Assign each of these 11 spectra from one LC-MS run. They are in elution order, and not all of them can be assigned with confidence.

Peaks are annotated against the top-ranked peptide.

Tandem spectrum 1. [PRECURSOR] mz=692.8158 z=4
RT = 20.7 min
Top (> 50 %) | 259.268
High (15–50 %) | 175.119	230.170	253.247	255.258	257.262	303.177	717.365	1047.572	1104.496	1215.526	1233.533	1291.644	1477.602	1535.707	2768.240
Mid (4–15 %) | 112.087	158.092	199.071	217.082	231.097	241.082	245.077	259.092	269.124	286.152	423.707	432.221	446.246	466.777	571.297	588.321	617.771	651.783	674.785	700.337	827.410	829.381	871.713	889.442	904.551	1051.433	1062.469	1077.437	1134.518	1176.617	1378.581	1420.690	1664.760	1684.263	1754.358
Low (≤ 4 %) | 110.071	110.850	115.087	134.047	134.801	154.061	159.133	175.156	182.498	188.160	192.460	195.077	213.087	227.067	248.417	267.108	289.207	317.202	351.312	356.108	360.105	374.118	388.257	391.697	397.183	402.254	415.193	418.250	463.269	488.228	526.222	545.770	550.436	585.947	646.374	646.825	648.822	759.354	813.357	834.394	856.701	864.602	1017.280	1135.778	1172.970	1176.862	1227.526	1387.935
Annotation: 175.119 y1, 303.177 y2, 432.221 y3, 588.321 y4, 717.365 y5, 423.707 y6^2, 488.228 y7^2, 1104.496 y8, 1233.533 y9, 674.785 y10^2, 1477.602 y11, 317.202 b1, 446.246 b2, 402.254 b3^2, 466.777 b4^2, 1047.572 b5, 1176.617 b6, 1291.644 b7, 1420.690 b8, 1535.707 b9, 1664.760 b10, 158.092 y1-NH3, 286.152 y2-NH3, 415.193 y3-NH3, 571.297 y4-NH3, 700.337 y5-NH3, 829.381 y6-NH3, 1215.526 y9-H2O, 759.354 b9-H2O^2, 289.207 a1, 418.250 a2, 2768.240 p, 217.082 internal ED-CO, 227.067 internal ED-H2O, 231.097 internal EE-CO, 241.082 internal EE-H2O, 245.077 internal ED, 259.092 internal EE, 356.108 internal EDE-H2O, 360.105 internal DED, 374.118 internal EDE, 112.087 imm. R-NH3, 230.170 cleaved tag
Peptide call: [TMT6plex]-SEK[TMT6plex]EDEDEDEEEEEREQR
Confidence: 99%

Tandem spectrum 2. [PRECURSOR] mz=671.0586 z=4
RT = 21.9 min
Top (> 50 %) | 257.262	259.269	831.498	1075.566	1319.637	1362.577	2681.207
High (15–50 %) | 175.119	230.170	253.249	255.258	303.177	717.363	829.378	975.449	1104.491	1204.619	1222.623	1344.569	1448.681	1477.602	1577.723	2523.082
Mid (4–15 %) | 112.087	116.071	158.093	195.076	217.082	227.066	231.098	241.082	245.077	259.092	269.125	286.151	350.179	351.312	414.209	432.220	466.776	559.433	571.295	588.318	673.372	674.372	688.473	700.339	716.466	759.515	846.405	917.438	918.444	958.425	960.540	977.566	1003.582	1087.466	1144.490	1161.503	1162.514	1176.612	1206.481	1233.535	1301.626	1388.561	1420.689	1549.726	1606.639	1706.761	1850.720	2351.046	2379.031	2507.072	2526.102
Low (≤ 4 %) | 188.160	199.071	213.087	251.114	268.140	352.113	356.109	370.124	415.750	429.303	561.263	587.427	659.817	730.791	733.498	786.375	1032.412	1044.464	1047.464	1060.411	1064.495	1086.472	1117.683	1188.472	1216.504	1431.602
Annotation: 175.119 y1, 303.177 y2, 432.220 y3, 588.318 y4, 717.363 y5, 846.405 y6, 975.449 y7, 1104.491 y8, 1233.535 y9, 1362.577 y10, 1477.602 y11, 1606.639 y12, 1850.720 y14, 587.427 b1, 716.466 b2, 831.498 b3, 960.540 b4, 1075.566 b5, 1204.619 b6, 1319.637 b7, 1448.681 b8, 1577.723 b9, 1706.761 b10, 2379.031 b15, 2507.072 b16, 158.093 y1-NH3, 286.151 y2-NH3, 414.209 y3-H2O, 571.295 y4-NH3, 700.339 y5-NH3, 350.179 y5-H2O^2, 829.378 y6-NH3, 958.425 y7-NH3, 1086.472 y8-H2O, 1087.466 y8-NH3, 1216.504 y9-NH3, 1344.569 y10-H2O, 730.791 y11-NH3^2, 1301.626 b7-H2O, 559.433 a1, 688.473 a2, 1176.612 a6, 1420.689 a8, 1549.726 a9, 2351.046 a15, 2681.207 p, 217.082 internal ED-CO, 227.066 internal ED-H2O, 231.098 internal EE-CO, 241.082 internal EE-H2O, 245.077 internal ED, 259.092 internal EE, 112.087 imm. R-NH3, 230.170 cleaved tag
Peptide call: [TMT6plex]-K[TMT6plex]EDEDEDEEEEEEREQR
Confidence: 99%

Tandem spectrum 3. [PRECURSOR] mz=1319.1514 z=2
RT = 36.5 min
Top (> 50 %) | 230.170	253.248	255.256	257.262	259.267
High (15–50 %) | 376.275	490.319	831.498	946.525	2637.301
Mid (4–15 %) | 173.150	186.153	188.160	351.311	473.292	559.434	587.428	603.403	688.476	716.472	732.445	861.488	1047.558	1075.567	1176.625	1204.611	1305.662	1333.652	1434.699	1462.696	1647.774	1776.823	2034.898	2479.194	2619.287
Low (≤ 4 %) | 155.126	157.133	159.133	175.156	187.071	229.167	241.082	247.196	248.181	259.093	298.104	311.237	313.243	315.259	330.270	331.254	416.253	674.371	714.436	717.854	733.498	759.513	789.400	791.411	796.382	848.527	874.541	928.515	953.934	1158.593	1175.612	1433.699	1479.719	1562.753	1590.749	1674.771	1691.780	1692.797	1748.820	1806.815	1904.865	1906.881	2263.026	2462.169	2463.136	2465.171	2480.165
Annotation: 376.275 y1, 490.319 y2, 603.403 y3, 732.445 y4, 861.488 y5, 1047.558 y7, 1175.612 y8, 1433.699 y10, 1691.780 y12, 1806.815 y13, 587.428 b1, 716.472 b2, 831.498 b3, 946.525 b4, 1075.567 b5, 1204.611 b6, 1333.652 b7, 1462.696 b8, 1590.749 b9, 1647.774 b10, 1776.823 b11, 2034.898 b13, 473.292 y2-NH3, 714.436 y4-H2O, 1158.593 y8-NH3, 928.515 b4-H2O, 559.434 a1, 688.476 a2, 1305.662 a7, 1434.699 a8, 1562.753 a9, 1748.820 a11, 2637.301 p, 230.170 cleaved tag, 1692.797 y12 13C
Peptide call: [TMT6plex]-K[TMT6plex]EDDEEEEQGEEEINK[TMT6plex]
Confidence: 99%

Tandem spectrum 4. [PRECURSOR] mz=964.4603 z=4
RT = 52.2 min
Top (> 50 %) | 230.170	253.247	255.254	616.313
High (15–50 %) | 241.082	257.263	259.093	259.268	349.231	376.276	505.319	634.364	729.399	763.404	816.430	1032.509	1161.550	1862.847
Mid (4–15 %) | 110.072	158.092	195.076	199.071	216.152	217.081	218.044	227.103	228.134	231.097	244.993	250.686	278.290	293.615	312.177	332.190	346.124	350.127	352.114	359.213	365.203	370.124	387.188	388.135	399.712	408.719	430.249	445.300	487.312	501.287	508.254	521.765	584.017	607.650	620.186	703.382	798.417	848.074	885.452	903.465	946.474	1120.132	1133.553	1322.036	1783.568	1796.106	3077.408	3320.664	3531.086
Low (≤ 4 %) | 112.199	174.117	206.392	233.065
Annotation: 376.276 y1, 505.319 y2, 634.364 y3, 763.404 y4, 359.213 b1, 430.249 b2, 501.287 b3, 616.313 b4, 729.399 b5, 816.430 b6, 903.465 b7, 1032.509 b8, 1161.550 b9, 487.312 y2-H2O, 798.417 b6-H2O, 885.452 b7-H2O, 1133.553 a9, 346.124 internal SEE, 370.124 internal EEE-H2O, 387.188 internal ADIS, 388.135 internal EEE, 703.382 internal SK[TMT6plex]EE, 230.170 cleaved tag
Peptide call: [TMT6plex]-EAADISSEEVQISK[TMT6plex]EEGGEEEEEEEEEK[TMT6plex]
Confidence: 90%

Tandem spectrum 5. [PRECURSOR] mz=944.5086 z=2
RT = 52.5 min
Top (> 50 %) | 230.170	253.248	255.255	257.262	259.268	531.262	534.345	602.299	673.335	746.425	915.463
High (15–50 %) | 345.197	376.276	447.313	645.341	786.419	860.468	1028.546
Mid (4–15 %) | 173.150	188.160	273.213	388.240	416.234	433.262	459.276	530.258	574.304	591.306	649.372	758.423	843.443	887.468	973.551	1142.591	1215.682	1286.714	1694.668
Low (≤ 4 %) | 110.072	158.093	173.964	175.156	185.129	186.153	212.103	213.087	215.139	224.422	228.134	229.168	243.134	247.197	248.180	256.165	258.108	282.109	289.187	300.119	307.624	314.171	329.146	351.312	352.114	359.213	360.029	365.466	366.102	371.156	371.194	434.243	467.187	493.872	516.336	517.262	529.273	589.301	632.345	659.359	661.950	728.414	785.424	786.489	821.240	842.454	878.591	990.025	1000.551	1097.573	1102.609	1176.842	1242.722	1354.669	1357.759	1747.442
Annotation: 376.276 y1, 447.313 y2, 534.345 y3, 649.372 y4, 746.425 y5, 860.468 y6, 973.551 y7, 1215.682 y9, 1286.714 y10, 1357.759 y11, 345.197 b1, 416.234 b2, 531.262 b3, 602.299 b4, 673.335 b5, 786.419 b6, 915.463 b7, 1028.546 b8, 1142.591 b9, 1354.669 b11, 516.336 y3-H2O, 632.345 y4-NH3, 728.414 y5-H2O, 842.454 y6-H2O, 843.443 y6-NH3, 388.240 a2, 574.304 a4, 645.341 a5, 758.423 a6, 887.468 a7, 1000.551 a8, 185.129 internal AL, 212.103 internal NP, 213.087 internal PD, 215.139 internal LE-CO, 228.134 internal IN, 243.134 internal LE, 256.165 internal AAL, 258.108 internal ADA, 282.109 internal PDS-H2O, 300.119 internal PDS, 314.171 internal ALE, 329.146 internal ADAA, 371.156 internal PDSA, 371.194 internal DAAL, 230.170 cleaved tag
Peptide call: [TMT6plex]-DADAALEINPDSAK[TMT6plex]
Confidence: 99%

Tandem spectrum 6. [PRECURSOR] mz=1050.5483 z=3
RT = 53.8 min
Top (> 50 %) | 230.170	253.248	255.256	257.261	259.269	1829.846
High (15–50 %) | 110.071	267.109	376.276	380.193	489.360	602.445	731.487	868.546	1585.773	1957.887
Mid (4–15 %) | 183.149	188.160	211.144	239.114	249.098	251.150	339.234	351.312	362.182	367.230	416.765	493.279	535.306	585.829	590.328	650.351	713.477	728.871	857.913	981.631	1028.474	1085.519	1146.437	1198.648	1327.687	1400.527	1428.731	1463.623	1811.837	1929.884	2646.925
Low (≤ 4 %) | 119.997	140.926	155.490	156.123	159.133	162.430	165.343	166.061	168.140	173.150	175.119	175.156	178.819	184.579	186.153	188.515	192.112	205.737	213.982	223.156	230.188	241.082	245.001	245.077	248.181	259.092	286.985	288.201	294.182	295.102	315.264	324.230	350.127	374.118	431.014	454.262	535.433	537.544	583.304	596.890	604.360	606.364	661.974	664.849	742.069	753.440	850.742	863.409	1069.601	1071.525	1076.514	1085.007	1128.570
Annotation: 376.276 y1, 489.360 y2, 602.445 y3, 731.487 y4, 868.546 y5, 981.631 y6, 367.230 b1, 454.262 b2, 583.304 b3, 1069.601 b5, 535.306 b5^2, 1198.648 b6, 1327.687 b7, 728.871 b8^2, 1585.773 b9, 857.913 b10^2, 1829.846 b11, 1028.474 b13^2, 1085.007 b14^2, 713.477 y4-H2O, 1811.837 b11-H2O, 339.234 a1, 183.149 internal PL-CO, 211.144 internal PL, 223.156 internal IH-CO, 239.114 internal HE-CO, 241.082 internal EE-H2O, 245.077 internal ED, 249.098 internal HE-H2O, 251.150 internal IH, 259.092 internal EE, 267.109 internal HE, 324.230 internal PLI, 362.182 internal IHE-H2O, 374.118 internal EED, 380.193 internal IHE, 493.279 internal LIHE, 590.328 internal PLIHE, 110.071 imm. H, 230.170 cleaved tag
Peptide call: [TMT6plex]-HSEK[TMT6plex]EEEEEEDEPLIHEIIK[TMT6plex]
Confidence: 90%

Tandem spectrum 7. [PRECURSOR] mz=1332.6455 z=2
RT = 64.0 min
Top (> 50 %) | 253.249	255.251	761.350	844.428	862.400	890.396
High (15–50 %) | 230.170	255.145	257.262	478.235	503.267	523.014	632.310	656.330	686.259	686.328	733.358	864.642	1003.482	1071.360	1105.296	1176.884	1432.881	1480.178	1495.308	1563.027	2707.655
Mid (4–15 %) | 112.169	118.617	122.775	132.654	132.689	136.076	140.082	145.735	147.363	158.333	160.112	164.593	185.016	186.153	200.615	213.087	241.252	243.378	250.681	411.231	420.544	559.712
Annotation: 844.428 y8, 503.267 b3, 632.310 b4, 761.350 b5, 890.396 b6, 1003.482 b7, 255.145 y2-NH3, 733.358 a5, 862.400 a6, 136.076 imm. Y, 230.170 cleaved tag
Peptide call: [TMT6plex]-SGEEEELYLPDTIDVGNSSQPR
Confidence: 90%

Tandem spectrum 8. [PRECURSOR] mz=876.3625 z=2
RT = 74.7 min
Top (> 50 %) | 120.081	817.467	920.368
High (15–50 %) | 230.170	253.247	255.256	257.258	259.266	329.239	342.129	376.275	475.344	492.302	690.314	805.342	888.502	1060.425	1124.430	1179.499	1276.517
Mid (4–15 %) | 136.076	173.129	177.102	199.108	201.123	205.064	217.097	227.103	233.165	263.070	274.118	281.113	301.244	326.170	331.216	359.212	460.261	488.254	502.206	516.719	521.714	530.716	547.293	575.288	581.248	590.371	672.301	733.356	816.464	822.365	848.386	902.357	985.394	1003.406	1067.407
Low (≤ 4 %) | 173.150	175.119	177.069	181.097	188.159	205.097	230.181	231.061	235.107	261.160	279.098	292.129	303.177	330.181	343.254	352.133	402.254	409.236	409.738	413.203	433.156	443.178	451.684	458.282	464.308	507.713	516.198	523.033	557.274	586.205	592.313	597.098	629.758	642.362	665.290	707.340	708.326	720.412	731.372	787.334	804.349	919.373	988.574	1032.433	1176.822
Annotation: 281.113 y2, 359.212 b1, 488.254 b2, 575.288 b3, 690.314 b4, 805.342 b5, 920.368 b6, 1067.407 b7, 1124.430 b8, 557.274 b3-H2O, 672.301 b4-H2O, 787.334 b5-H2O, 902.357 b6-H2O, 1003.406 b7-CH4SO, 1060.425 b8-CH4SO, 331.216 a1, 460.261 a2, 547.293 a3, 274.118 internal GFS-H2O, 292.129 internal GFS, 352.133 internal M[Oxidation]GF, 120.081 imm. F, 230.170 cleaved tag
Peptide call: [TMT6plex]-EESDDDM[Oxidation]GFSLFD
Confidence: 99%
Likely also present: [TMT6plex]-VYPLDAVYDTPEDVPEDVK[TMT6plex] (3+), giving 376.275 y1, 475.344 y2, 492.302 b2, 590.371 y3, 816.464 y5, 817.467 b5, 888.502 b6

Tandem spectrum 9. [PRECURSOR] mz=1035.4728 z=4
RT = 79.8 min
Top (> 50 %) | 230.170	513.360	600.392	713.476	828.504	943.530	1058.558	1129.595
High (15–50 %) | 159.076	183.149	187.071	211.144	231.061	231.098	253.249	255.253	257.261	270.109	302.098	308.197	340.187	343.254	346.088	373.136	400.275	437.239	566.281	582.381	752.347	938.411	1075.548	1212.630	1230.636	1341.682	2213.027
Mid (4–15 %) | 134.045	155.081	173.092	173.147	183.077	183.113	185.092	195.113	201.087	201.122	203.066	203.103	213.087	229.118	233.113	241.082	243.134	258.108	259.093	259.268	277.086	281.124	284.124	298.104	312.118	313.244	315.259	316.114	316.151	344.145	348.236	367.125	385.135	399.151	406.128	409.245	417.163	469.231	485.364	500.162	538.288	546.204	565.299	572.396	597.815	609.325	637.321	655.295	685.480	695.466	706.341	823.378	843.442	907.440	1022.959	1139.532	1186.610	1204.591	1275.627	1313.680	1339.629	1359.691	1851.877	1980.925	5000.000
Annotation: 134.045 y1, 233.113 y2, 1339.629 y10, 343.254 b1, 400.275 b2, 513.360 b3, 600.392 b4, 713.476 b5, 828.504 b6, 943.530 b7, 1058.558 b8, 1129.595 b9, 1230.636 b10, 1359.691 b11, 344.145 y3-H2O, 1075.548 y8-CH4SO, 1204.591 y9-CH4SO, 1275.627 y10-CH4SO, 2213.027 y19-CH4SO, 582.381 b4-H2O, 695.466 b5-H2O, 1212.630 b10-H2O, 1341.682 b11-H2O, 315.259 a1, 485.364 a3, 572.396 a4, 685.480 a5, 155.081 internal AT-H2O, 159.076 internal DA-CO, 173.092 internal AT, 183.077 internal EA-H2O, 183.113 internal LS-H2O, 183.149 internal PL-CO, 187.071 internal DA, 195.113 internal PP, 201.087 internal EA, 201.122 internal LS, 203.066 internal DD-CO, 203.103 internal TE-CO, 211.144 internal PL, 213.087 internal TE-H2O, 229.118 internal ID, 231.061 internal DD, 231.098 internal TE, 241.082 internal EE-H2O, 243.134 internal LE, 258.108 internal ADA, 259.093 internal EE, 277.086 internal M[Oxidation]E, 298.104 internal EAD-H2O, 302.098 internal DDA, 308.197 internal PPL, 316.114 internal EAD, 316.151 internal SID, 340.187 internal PLE, 346.088 internal DDD, 373.136 internal ADAD, 406.128 internal M[Oxidation]EE, 417.163 internal DATE, 437.239 internal PPLE, 469.231 internal PLEE, 566.281 internal PPLEE, 637.321 internal PPLEEA, 655.295 internal PLEEAD, 230.170 cleaved tag
Peptide call: [TMT6plex]-LGLSIDDDATEADADMPPLEEADADAEGSK[TMT6plex]M[Oxidation]EEVD
Confidence: 90%

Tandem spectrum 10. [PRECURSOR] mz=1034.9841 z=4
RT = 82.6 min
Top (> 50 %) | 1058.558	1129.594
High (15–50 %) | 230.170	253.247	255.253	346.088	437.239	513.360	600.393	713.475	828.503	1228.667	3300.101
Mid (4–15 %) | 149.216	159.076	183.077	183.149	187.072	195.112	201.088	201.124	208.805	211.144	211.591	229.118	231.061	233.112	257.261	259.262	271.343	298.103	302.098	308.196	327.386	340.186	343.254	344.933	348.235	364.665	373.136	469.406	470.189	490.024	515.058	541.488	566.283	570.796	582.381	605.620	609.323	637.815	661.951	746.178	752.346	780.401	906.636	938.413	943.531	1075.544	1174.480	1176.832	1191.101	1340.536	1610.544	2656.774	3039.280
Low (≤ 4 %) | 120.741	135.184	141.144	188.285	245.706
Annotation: 233.112 y2, 343.254 b1, 513.360 b3, 600.393 b4, 713.475 b5, 828.503 b6, 943.531 b7, 1058.558 b8, 1129.594 b9, 1228.667 b10, 1075.544 y8-CH4SO, 582.381 b4-H2O, 302.098 internal DDA, 308.196 internal PPL, 340.186 internal PLE, 346.088 internal DDD, 373.136 internal ADAD, 437.239 internal PPLE, 566.283 internal PPLEE, 230.170 cleaved tag
Peptide call: [TMT6plex]-LGLSIDDDAVEADADMPPLEEADADAEGSK[TMT6plex]M[Oxidation]EEVD
Confidence: 45%
Runners-up: [TMT6plex]-LGLSIDDDAVEADADM[Oxidation]PPLEEADADAEGSK[TMT6plex]MEEVD (prob. 40%)
The fragments leave the site open.

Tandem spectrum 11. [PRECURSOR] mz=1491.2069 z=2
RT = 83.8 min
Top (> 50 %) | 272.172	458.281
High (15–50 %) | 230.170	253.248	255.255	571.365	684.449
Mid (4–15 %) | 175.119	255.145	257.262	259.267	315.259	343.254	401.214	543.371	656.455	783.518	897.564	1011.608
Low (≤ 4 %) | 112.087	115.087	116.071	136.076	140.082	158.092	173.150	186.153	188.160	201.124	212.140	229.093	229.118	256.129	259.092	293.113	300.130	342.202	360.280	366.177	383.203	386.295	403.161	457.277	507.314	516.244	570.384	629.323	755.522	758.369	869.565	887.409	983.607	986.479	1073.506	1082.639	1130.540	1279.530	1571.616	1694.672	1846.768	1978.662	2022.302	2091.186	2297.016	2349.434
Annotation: 175.119 y1, 272.172 y2, 401.214 y3, 516.244 y4, 629.323 y5, 758.369 y6, 887.409 y7, 986.479 y8, 1073.506 y9, 1130.540 y10, 1279.530 y11, 343.254 b1, 458.281 b2, 571.365 b3, 684.449 b4, 783.518 b5, 897.564 b6, 1011.608 b7, 1082.639 b8, 158.092 y1-NH3, 255.145 y2-NH3, 383.203 y3-H2O, 315.259 a1, 543.371 a3, 656.455 a4, 755.522 a5, 869.565 a6, 983.607 a7, 201.124 internal DI-CO, 229.093 internal NN, 229.118 internal DI, 259.092 internal EE, 293.113 internal YE, 300.130 internal NNA, 342.202 internal DIL, 112.087 imm. R-NH3, 136.076 imm. Y, 230.170 cleaved tag
Peptide call: [+229.1629]-IDILVNNAAEQYEC[+45.9877]GSVEEIDEPR
Confidence: 90%

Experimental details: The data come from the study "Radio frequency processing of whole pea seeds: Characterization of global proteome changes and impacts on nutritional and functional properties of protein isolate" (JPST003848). Sample species: Lathyrus oleraceus subsp. oleraceus. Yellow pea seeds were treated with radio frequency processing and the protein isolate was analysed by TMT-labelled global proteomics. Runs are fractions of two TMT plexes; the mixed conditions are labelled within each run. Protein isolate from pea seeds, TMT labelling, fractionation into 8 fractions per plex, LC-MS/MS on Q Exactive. Conditions of this sample: material: seed protein isolate. The proteins had been digested by trypsin. These spectra were measured on Q Exactive.